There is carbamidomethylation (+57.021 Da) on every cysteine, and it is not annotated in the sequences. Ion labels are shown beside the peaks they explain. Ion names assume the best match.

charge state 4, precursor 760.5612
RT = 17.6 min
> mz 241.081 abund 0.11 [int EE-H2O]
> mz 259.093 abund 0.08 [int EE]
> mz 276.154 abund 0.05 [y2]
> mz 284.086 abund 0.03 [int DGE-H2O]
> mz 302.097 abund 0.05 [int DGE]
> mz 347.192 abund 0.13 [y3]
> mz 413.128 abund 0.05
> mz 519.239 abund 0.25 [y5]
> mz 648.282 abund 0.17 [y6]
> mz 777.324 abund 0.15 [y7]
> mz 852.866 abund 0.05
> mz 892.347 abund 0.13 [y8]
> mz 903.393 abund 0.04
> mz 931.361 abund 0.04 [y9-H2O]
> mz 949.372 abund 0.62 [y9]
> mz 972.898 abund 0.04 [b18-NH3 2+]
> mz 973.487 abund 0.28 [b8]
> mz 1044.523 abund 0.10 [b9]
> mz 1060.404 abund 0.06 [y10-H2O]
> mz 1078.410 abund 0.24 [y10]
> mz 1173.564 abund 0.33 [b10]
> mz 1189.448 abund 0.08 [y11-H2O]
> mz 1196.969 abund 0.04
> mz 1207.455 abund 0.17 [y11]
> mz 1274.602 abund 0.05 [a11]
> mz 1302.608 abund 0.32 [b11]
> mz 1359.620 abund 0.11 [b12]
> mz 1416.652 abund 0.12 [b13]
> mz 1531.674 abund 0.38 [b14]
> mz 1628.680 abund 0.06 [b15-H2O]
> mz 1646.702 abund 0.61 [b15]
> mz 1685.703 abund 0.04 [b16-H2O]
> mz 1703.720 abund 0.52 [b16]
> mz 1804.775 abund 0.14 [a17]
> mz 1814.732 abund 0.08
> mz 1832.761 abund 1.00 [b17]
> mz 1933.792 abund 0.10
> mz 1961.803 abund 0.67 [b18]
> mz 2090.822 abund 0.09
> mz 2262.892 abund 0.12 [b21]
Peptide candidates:
* RRPGVEYDAEEGGDDGEEEGDEEGDAEK [firm]
Intensity explained: 94% | Bonds covered: 18 of 27 | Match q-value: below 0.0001 | Taxon: Sordaria macrospora | Observed mass: 3038.216 Da | Order not fixed by the main ion series: R1-D8, G24-D25, E27-K28

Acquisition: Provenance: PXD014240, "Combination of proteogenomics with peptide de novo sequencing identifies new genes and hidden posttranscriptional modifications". Source organism: Sordaria macrospora. Conditions of this sample: strain: R19027 (wild type); genotype: wild type; genome: PRJNA391581; material: mycelium; time: 7 days; medium: BMM liquid medium; method: trypsin digestion, pH 8. Protease for the digest: trypsin.